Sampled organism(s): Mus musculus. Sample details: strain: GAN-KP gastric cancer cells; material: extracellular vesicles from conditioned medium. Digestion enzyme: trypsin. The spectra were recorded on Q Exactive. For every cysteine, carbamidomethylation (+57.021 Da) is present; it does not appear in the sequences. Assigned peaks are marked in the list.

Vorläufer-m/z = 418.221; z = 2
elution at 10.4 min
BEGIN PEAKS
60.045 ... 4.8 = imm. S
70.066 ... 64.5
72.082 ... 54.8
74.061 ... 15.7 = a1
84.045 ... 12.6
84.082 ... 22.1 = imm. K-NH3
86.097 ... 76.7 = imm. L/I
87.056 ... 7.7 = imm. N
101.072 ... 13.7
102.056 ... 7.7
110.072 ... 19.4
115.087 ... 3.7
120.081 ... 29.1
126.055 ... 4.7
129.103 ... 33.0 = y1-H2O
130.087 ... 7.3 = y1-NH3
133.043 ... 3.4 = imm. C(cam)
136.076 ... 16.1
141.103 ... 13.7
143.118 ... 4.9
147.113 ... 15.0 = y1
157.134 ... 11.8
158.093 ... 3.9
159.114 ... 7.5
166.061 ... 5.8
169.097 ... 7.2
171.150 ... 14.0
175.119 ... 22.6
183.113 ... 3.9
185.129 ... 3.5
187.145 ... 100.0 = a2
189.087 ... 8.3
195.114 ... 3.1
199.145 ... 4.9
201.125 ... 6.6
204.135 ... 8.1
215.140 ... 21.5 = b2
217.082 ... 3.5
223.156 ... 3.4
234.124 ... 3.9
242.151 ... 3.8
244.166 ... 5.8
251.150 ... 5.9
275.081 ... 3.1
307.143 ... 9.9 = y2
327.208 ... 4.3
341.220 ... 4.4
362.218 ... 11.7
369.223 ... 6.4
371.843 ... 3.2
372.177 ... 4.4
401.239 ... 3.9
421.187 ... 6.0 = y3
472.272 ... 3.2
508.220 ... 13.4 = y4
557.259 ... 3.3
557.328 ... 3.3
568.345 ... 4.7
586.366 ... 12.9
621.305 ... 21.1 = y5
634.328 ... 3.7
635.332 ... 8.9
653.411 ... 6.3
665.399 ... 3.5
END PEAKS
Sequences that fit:
* TLLSNCK [very strong, 99%]
Modified residues: only the fixed ones
Source protein: Leucine-rich PPR motif-containing protein, mitochondrial (Lrpprc, Q6PB66)
Protein's organism: Mus musculus
Precursor neutral mass: 834.427 Da
Order not shown by the fragments: T1-L2